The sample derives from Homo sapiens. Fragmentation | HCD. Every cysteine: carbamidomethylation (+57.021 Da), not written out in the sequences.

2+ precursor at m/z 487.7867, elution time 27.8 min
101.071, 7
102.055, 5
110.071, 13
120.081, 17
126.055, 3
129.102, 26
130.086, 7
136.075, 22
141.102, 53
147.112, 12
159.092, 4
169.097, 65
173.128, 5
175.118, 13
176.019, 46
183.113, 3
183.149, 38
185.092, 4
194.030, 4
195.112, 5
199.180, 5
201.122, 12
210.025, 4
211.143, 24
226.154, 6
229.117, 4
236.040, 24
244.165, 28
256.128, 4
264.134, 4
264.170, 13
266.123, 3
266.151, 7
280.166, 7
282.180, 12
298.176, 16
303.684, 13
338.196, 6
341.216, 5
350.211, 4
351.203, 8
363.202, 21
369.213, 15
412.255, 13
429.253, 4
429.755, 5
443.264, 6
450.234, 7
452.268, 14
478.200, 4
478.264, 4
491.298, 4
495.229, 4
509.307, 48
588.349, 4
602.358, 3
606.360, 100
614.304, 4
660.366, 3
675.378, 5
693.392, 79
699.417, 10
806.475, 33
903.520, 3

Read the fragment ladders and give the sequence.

Precursor record: m/z 487.7867 | charge 2+ | neutral mass 973.559 Da.

Start at 19.018 (water plus a proton) and follow the y series from the C-terminus:
y1 147.112: +128.094 = K
y2 244.165: +97.053 = P
y3 341.216: +97.051 = P
y4 412.255: +71.039 = A
y5 509.307: +97.052 = P
y6 606.360: +97.053 = P
y7 693.392: +87.032 = S
y8 806.475: +113.083 = L/I
y9 903.520: +97.045 = P
The gap from the last y ion to the whole peptide (MH+) is 71.05, which corresponds to A

b series read N-terminus first; origin at a proton (1.007):
b2 169.097: +168.090 = possibly A + P (order not shown)
b3 282.180: +113.083 = L/I
b4 369.213: +87.033 = S

We match the spectrum to APLSPPAPPK, calculated mass 973.560 Da. Telling L from I takes more than these masses.

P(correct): 90%
Alternative assignments: APLSPPPAPK (5%)
Assigned peaks, taking the likeliest candidate: y6 = 606.360, y7 = 693.392, b2 = 169.097, a2 = 141.102, y5 = 509.307, internal PL-CO = 183.149, y8 = 806.475, y2 = 244.165, y1-H2O = 129.102, internal PL = 211.143, internal PPAP = 363.202, internal PLS = 298.176, b4 = 369.213, y9++ = 452.268, b3-H2O = 264.170, y4 = 412.255, y6++ = 303.684, b3 = 282.180, internal LS = 201.122, y1 = 147.112, b4-H2O = 351.203, internal PLS-H2O = 280.166, internal PPA = 266.151, y1-NH3 = 130.086, y2-H2O = 226.154, y7-H2O++ = 338.196, y9-H2O++ = 443.264, internal LS-CO = 173.128, y3 = 341.216, internal PP = 195.112, y7-H2O = 675.378, internal SP = 185.092, y9 = 903.520, internal LS-H2O = 183.113